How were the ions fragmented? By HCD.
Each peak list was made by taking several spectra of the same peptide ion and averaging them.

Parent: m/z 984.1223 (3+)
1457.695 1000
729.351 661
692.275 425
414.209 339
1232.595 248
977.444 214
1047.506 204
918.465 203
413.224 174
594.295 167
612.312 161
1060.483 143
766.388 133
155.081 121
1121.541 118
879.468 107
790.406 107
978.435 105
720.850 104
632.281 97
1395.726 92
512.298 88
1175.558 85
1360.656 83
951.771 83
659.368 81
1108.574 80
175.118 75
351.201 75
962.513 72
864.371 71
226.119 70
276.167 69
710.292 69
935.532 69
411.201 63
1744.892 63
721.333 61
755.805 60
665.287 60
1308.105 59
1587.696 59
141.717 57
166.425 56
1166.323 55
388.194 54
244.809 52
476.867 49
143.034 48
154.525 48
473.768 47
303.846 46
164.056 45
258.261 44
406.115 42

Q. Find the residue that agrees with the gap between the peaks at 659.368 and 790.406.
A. The residue matching the gap of 131.038 is methionine (M), residue mass 131.040.

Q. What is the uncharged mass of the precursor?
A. The neutral mass is 2949.345 Da, from (m/z − 1.00728) × 3.

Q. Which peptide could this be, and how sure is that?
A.
- (itraq4)-AES(ph)PTPGLTQGTEPGAGQEGAMFVHTR - firm

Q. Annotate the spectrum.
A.
mz,ion
155.081,PG internal
175.118,y(1)
226.119,PGA internal
276.167,y(2)
411.201,PGAGQ internal
413.224,y(3)
414.209,b(3)-H3PO4
512.298,y(4)
612.312,b(5)-H3PO4
659.368,y(5)
692.275,b(5)-H2O
710.292,b(5)
720.850,y(14)-NH3++
729.351,y(14)++
766.388,b(7)-H3PO4
790.406,y(6)
864.371,b(7)
879.468,b(8)-H3PO4
918.465,y(8)
977.444,b(8)
978.435,prec-NH3+++
1047.506,y(9)
1060.483,b(9)-H2O
1108.574,b(10)-H3PO4
1175.558,y(10)
1232.595,y(11)
1360.656,y(13)
1395.726,b(13)-H3PO4
1457.695,y(14)

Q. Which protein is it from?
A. Vacuolar fusion protein MON1 homolog A (Mon1a, Q6PDG8), residues 29 to 55.

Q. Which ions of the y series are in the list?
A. y1, y2, y3, y4, y5, y6, y8, y9, y10, y11, y13 and y14.